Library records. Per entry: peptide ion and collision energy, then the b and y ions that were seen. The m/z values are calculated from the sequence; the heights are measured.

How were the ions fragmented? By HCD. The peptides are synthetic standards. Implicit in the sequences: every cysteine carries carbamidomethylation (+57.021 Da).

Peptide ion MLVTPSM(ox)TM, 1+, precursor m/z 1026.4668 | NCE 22
877.416|6 = b8
782.342|7 = y7
776.368|6 = b7
683.274|34 = y6
629.333|2 = b6
582.226|100 = y5
542.301|1 = b5
445.248|3 = b4
398.141|2 = y3

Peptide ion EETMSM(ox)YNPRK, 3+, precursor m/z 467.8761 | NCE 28
911.440|12 = y7
824.408|3 = y6
677.373|18 = y5
636.789|3 = y10^2+
572.268|56 = y9^2+
521.744|49 = y8^2+
514.310|9 = y4
456.224|100 = y7^2+
412.708|11 = y6^2+
400.267|15 = y3
339.190|3 = y5^2+
259.092|5 = b2
200.637|1 = y3^2+
147.113|4 = y1

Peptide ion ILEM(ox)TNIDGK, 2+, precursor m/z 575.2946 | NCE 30
1036.498|34 = y9
946.455|3 = b8
923.414|100 = y8
794.371|40 = y7
718.344|4 = b6
647.336|31 = y6
546.288|15 = y5
518.753|25 = y9^2+
503.253|7 = b4
462.211|11 = y8^2+
432.245|11 = y4
397.689|5 = y7^2+
356.218|8 = b3
319.161|26 = y3
227.175|58 = b2
204.134|29 = y2
147.113|23 = y1

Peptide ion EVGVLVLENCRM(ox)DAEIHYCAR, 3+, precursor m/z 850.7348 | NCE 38
1153.024|7 = b19^2+
1134.500|28 = y9
1026.956|15 = y16^2+
1019.473|100 = y8
977.422|19 = y15^2+
948.436|18 = y7
920.880|10 = y14^2+
856.359|9 = y13^2+
819.393|55 = y6
706.309|66 = y5
569.250|58 = y4
498.292|10 = b5
406.187|30 = y3
385.208|25 = b4
353.658|16 = y5^2+
286.140|90 = b3
246.156|19 = y2
229.118|49 = b2
175.119|72 = y1

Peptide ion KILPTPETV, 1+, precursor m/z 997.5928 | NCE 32
880.514|5 = b8
779.466|7 = b7
756.414|24 = y7
643.330|66 = y6
553.371|26 = b5
546.277|11 = y5
452.323|2 = b4
445.229|100 = y4
355.270|14 = b3
348.177|2 = y3
242.186|1 = b2
219.134|7 = y2

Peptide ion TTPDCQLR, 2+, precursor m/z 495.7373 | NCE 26
788.372|42 = y6
691.319|6 = y5
576.292|5 = y4
445.213|3 = y7^2+
394.690|100 = y6^2+
203.103|13 = b2

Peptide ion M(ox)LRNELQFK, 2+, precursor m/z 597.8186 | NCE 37
1048.524|7 = b8
934.510|5 = y7
901.456|55 = b7
778.409|7 = y6
773.397|64 = b6
664.366|3 = y5
660.313|100 = b5
535.324|6 = y4
531.271|8 = b4
524.301|6 = y8^2+
467.759|2 = y7^2+
451.232|3 = b7^2+
422.240|7 = y3
417.228|5 = b3
387.202|10 = b6^2+
332.687|2 = y5^2+
330.660|23 = b5^2+
294.181|78 = y2
261.127|3 = b2
147.113|74 = y1

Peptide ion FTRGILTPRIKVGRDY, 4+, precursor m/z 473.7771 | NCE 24
659.385|29 = y11^2+
642.401|14 = b11^2+
602.844|43 = y10^2+
582.344|29 = y15^3+
575.330|14 = b5
552.320|100 = y9^2+

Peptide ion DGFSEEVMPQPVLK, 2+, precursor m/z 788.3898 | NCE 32
1256.656|20 = y11
1169.623|15 = y10
1040.581|26 = y9
911.538|30 = y8
895.350|2 = b8
812.470|62 = y7
764.310|7 = b7
681.429|100 = y6
665.241|11 = b6
584.377|3 = y5
536.199|4 = b5
456.318|94 = y4
407.156|8 = b4
359.265|2 = y3
320.124|19 = b3
260.197|17 = y2
173.056|5 = b2
147.113|8 = y1